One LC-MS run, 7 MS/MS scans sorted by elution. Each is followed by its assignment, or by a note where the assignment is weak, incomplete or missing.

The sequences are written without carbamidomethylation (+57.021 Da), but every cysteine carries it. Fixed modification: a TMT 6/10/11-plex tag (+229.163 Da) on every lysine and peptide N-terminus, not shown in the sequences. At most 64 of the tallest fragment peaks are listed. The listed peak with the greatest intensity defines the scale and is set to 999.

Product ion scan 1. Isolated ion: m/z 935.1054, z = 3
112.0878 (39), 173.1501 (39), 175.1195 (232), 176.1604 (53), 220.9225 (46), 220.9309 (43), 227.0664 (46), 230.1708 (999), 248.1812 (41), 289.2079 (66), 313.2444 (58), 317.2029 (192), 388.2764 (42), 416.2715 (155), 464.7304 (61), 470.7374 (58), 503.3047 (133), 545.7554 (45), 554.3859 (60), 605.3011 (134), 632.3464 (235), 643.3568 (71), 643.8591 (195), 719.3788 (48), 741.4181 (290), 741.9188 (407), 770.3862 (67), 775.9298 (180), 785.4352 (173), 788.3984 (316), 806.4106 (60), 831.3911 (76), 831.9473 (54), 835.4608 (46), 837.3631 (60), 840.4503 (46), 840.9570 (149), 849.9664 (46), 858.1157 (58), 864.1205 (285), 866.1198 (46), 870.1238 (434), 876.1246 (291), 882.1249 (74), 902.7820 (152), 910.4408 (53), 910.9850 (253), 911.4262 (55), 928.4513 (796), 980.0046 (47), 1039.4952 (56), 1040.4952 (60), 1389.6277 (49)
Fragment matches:
y(1)	175.1195
y(7)	605.3011
y(9)	831.3911
y(10)	928.4513
y(10)++	464.7304
y(11)++	643.3568
y(13)++	741.4181
b(1)	317.2029
b(2)	416.2715
b(3)	503.3047
b(4)	632.3464
b(5)	719.3788
y(10)-H2O	910.4408
y(10)-NH3	911.4262
y(14)-H3PO4++	775.9298
b(6)-H3PO4	788.3984
a(1)	289.2079
a(2)	388.2764
PVK internal	554.3859
imm(R-NH3)	112.0878
cleaved tag	230.1708
y(13)++ 13C	741.9188
Proposed peptides: {"SVSESS(ph)PGDS(ph)PVKPPEGSSGAAR": 0.98}
Formula: C105[13C]8H187N29[15N]2O47P2 | Precursor neutral mass: 2802.294 Da

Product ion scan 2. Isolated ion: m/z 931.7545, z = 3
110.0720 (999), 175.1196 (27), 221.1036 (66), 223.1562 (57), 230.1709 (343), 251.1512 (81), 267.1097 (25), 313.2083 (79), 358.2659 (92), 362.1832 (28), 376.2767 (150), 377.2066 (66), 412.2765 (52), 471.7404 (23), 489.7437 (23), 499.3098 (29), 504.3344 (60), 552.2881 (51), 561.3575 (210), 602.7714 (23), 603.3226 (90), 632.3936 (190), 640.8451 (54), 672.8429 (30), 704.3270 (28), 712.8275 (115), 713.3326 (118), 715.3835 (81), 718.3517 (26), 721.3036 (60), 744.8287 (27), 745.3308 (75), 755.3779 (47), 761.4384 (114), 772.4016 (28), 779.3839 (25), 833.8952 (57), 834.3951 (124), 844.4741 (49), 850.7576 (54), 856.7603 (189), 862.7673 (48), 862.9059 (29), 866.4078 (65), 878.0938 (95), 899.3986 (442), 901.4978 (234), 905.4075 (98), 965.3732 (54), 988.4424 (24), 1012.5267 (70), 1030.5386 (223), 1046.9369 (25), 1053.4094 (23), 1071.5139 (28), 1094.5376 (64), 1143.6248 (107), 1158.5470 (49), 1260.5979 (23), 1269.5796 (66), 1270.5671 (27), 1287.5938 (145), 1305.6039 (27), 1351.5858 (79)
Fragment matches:
y(1)	376.2767
y(2)	504.3344
y(3)	561.3575
y(4)	632.3936
y(5)	761.4384
y(8)	1094.5376
y(10)++	672.8429
b(1)	377.2066
b(5)	779.3839
y(1)-H2O	358.2659
y(6)-CH4SO	844.4741
y(7)-CH4SO	901.4978
y(8)-CH4SO	1030.5386
y(9)-CH4SO	1143.6248
y(10)-CH4SO++	640.8451
b(2)-CH4SO	412.2765
b(3)-CH4SO	499.3098
b(5)-CH4SO	715.3835
b(6)-CH4SO	772.4016
b(11)-H3PO4	1351.5858
b(12)-H3PO4++	744.8287
imm(H)	110.0720
cleaved tag	230.1709
Proposed peptides: {"M(ox)VSSEGS(ph)TESEHLEGM(ox)EAGQK": 0.45, "M(ox)VSSEGST(ph)ESEHLEGM(ox)EAGQK": 0.25, "M(ox)VSSEGSTES(ph)EHLEGM(ox)EAGQK": 0.25}
The site of the modification is ambiguous.
Precursor neutral mass: 2792.242 Da

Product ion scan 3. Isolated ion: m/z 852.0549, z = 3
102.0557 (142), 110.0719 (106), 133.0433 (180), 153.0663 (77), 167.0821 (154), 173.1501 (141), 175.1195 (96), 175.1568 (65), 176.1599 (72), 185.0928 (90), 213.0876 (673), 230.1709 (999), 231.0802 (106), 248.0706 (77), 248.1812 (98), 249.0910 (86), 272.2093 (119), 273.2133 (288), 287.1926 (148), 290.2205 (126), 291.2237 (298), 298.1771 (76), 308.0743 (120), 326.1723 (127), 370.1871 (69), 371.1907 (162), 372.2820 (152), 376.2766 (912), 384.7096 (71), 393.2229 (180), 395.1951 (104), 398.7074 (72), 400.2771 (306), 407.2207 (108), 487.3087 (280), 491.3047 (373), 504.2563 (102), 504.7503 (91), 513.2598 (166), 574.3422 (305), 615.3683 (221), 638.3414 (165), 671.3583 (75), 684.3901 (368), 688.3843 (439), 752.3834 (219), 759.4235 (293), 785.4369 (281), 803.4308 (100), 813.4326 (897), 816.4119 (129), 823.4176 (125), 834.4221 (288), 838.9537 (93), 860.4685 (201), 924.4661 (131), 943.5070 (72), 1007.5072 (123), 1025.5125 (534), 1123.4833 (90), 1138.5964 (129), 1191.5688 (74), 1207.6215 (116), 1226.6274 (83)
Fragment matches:
y(1)	376.2766
y(2)	491.3047
y(3)	638.3414
y(4)	752.3834
y(5)	823.4176
y(6)	924.4661
b(1)	287.1926
b(2)	400.2771
b(3)	487.3087
b(4)	615.3683
b(8)	1123.4833
y(3)-CH4SO	574.3422
y(4)-CH4SO	688.3843
y(5)-CH4SO	759.4235
y(6)-CH4SO	860.4685
y(7)-CH4SO	1007.5072
b(5)-H3PO4	684.3901
b(6)-H3PO4	813.4326
b(8)-H3PO4	1025.5125
b(9)-H3PO4	1138.5964
a(2)	372.2820
PDL internal	326.1723
imm(E)	102.0557
imm(C(cam))	133.0433
cleaved tag	230.1709
Proposed peptides: {"GISQS(ph)EPDLSCM(ox)TANM(ox)DK": 0.99}
Formula: C94[13C]8H171N24[15N]2O41PS3 | Precursor neutral mass: 2553.143 Da

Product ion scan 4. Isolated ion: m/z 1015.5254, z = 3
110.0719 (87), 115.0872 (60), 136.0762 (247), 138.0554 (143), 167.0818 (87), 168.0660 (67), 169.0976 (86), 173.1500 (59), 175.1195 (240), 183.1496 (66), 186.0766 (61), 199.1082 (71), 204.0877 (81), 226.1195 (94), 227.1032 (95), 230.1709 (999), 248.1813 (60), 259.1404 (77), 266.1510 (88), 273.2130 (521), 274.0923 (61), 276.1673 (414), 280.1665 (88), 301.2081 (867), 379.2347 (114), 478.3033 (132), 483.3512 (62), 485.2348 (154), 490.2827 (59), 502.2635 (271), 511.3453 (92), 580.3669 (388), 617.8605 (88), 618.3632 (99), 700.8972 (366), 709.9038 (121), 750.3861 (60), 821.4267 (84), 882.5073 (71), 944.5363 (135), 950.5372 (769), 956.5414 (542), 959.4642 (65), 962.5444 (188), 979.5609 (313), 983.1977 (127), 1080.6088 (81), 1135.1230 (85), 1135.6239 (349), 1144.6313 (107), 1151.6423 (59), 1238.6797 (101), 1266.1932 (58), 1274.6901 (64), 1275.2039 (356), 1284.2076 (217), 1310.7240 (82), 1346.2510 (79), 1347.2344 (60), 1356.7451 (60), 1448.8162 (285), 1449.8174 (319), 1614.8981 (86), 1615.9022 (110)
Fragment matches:
y(1)	175.1195
y(2)	276.1673
y(4)	502.2635
y(8)	882.5073
y(9)	979.5609
y(9)++	490.2827
y(10)	1080.6088
y(11)	1151.6423
y(12)	1238.6797
y(14)	1448.8162
b(1)	301.2081
b(3)	511.3453
y(2)-NH3	259.1404
y(4)-NH3	485.2348
y(16)-H3PO4	1614.8981
y(22)-H3PO4++	1135.1230
b(4)-H3PO4	580.3669
b(10)-H3PO4++	617.8605
a(1)	273.2130
a(3)	483.3512
PPA internal	266.1510
PPAL internal	379.2347
PPALV internal	478.3033
cleaved tag	230.1709
b(10)-H3PO4++ 13C	618.3632
y(14) 13C	1449.8174
y(16)-H3PO4 13C	1615.9022
Proposed peptides: {"APLS(ph)PSLNSRPS(ph)PISATPPALVPETR": 0.90}
Formula: C125[13C]4H217N34[15N]O45P2 | Precursor neutral mass: 3043.554 Da

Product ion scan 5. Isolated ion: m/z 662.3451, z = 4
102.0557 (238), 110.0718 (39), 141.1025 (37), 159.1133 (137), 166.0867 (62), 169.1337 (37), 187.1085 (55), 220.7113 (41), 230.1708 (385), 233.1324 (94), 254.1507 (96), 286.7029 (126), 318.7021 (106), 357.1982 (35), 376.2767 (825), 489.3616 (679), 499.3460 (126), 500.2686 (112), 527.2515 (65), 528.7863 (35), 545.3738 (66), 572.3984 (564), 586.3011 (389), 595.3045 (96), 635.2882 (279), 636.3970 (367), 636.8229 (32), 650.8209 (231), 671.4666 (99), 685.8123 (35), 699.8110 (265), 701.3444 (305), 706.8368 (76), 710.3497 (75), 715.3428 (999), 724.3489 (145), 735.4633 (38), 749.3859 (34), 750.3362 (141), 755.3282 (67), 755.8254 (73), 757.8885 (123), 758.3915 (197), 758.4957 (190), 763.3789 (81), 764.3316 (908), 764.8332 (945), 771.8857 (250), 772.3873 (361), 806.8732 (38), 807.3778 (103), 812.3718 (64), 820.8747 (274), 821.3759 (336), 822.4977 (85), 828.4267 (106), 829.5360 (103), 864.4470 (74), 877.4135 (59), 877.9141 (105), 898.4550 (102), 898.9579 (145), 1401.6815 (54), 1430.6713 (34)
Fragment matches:
y(1)	376.2767
y(2)	489.3616
y(3)	636.3970
y(3)++	318.7021
y(4)	735.4633
y(5)	822.4977
b(7)++	527.2515
b(9)++	635.2882
b(10)++	699.8110
b(11)++	764.3316
b(12)++	820.8747
b(13)++	877.4135
y(3)-CH4SO	572.3984
y(3)-CH4SO++	286.7029
y(4)-CH4SO	671.4666
y(5)-CH4SO	758.4957
y(6)-CH4SO	829.5360
b(3)-H3PO4	500.2686
b(5)-H3PO4++	357.1982
b(8)-H3PO4++	528.7863
b(9)-H3PO4++	586.3011
b(10)-H3PO4++	650.8209
b(11)-H3PO4++	715.3428
b(11)-H2O++	755.3282
b(11)-NH3++	755.8254
b(12)-H3PO4++	771.8857
b(13)-H3PO4++	828.4267
SV-CO internal	159.1133
SV internal	187.1085
imm(E)	102.0557
cleaved tag	230.1708
b(11)++ 13C	764.8332
b(12)-H3PO4++ 13C	772.3873
b(12)++ 13C	821.3759
b(13)++ 13C	877.9141
Proposed peptides: {"S(ph)NSGRELTDEEILASVM(ox)IK": 0.70, "SNS(ph)GRELTDEEILASVM(ox)IK": 0.30}
The site of the modification is ambiguous.
Precursor neutral mass: 2645.351 Da

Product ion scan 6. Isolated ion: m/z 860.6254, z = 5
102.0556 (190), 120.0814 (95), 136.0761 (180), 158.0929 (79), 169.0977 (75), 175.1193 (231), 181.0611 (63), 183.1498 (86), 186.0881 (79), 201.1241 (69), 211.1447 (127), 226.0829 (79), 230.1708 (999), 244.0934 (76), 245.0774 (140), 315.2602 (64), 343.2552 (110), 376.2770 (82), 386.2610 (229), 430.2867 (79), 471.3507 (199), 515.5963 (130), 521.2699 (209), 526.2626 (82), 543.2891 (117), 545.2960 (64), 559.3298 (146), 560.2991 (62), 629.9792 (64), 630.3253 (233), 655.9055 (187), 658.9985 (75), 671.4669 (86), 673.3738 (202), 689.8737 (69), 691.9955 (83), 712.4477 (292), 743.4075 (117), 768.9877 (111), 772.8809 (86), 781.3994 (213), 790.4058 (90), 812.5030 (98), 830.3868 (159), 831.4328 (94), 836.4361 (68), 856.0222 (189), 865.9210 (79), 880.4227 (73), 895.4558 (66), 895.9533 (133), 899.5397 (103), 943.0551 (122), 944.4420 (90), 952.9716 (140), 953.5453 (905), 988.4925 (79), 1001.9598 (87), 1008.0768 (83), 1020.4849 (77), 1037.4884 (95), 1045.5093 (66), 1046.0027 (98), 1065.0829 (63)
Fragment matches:
y(1)	175.1193
y(5)	543.2891
y(6)	630.3253
y(7)	743.4075
y(9)	953.5453
y(10)++	655.9055
y(11)++	712.4477
y(12)++	768.9877
y(13)++	812.5030
y(14)++	856.0222
y(15)++	899.5397
y(16)++	943.0551
y(18)++	1065.0829
b(1)	343.2552
b(2)	430.2867
b(3)	559.3298
b(4)	673.3738
b(5)	836.4361
y(1)-NH3	158.0929
y(5)-NH3	526.2626
b(7)-H3PO4	1020.4849
b(9)-H3PO4++	772.8809
b(10)-H3PO4++	830.3868
b(12)-H3PO4++	944.4420
a(1)	315.2602
PA internal	169.0977
PL-CO internal	183.1498
NA internal	186.0881
SI internal	201.1241
PL internal	211.1447
EN-H2O internal	226.0829
EN internal	244.0934
DE internal	245.0774
LK internal	471.3507
SILK internal	671.4669
imm(E)	102.0556
imm(Y)	136.0761
cleaved tag	230.1708
Proposed peptides: {"ISENYS(ph)DKS(ph)DVENADESSSSILKPLISPAAER": 0.95}
Formula: C169[13C]12H297N42[15N]3O70P2 | Precursor neutral mass: 4298.091 Da

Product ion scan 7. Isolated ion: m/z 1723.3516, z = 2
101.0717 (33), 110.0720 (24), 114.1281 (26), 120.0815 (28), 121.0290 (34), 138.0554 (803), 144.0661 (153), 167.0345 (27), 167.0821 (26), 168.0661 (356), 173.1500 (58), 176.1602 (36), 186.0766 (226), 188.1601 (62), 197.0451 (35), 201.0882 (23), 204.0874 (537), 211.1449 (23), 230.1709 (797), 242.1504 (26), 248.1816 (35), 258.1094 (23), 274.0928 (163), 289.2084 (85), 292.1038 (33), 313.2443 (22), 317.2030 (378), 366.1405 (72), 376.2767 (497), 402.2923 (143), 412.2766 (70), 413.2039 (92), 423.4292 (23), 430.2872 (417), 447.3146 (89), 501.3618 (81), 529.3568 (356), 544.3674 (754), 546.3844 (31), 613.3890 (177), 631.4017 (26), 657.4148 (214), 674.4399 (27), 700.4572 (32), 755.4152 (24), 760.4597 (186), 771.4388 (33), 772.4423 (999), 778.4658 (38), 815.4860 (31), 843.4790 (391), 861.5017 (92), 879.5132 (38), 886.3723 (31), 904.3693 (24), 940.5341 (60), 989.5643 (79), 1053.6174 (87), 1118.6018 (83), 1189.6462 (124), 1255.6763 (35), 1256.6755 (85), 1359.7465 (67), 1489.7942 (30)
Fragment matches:
y(1)	376.2767
y(2)	447.3146
y(3)	544.3674
b(1)	317.2030
b(2)	430.2872
b(3)	529.3568
b(4)	657.4148
b(5)	772.4423
b(6)	843.4790
b(7)	940.5341
b(8)	1053.6174
b(10)	1255.6763
y(4)-H3PO4	613.3890
y(5)-H3PO4	760.4597
y(6)-H3PO4	861.5017
y(7)-H3PO4	989.5643
y(8)-H3PO4	1118.6018
y(9)-H3PO4	1189.6462
y(11)-H3PO4	1359.7465
b(2)-H2O	412.2766
b(5)-NH3	755.4152
a(1)	289.2084
a(2)	402.2923
a(3)	501.3618
a(6)	815.4860
AE internal	201.0882
PL internal	211.1449
GLA internal	242.1504
EQ internal	258.1094
PLSD internal	413.2039
imm(Q)	101.0717
imm(F)	120.0815
cleaved tag	230.1709
Proposed peptides: {"SLVQDAPLSDCTETIEGLAEQTFS(ph)PAK": 0.85, "SLVQDAPLSDCTETIEGLAEQT(ph)FSPAK": 0.15}
The site of the modification is ambiguous.
Formula: C140[13C]8H240N33[15N]2O54PS | Precursor neutral mass: 3444.689 Da

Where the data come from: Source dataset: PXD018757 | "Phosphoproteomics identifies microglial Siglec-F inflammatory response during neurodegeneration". Sample species: Mus musculus. Urea lysis, trypsin digestion, TMT 6/10-plex labelling, pTyr IP plus IMAC, pSer/pThr motif IP, high-pH fractionation, Fe-NTA; nanoLC-MS/MS on Q Exactive Plus/HF-X Orbitrap, HCD. Recorded for this sample: method: TMT labelled, phosphopeptide enrichment, LC-MS/MS. Proteins were digested with trypsin. Fragmented using HCD.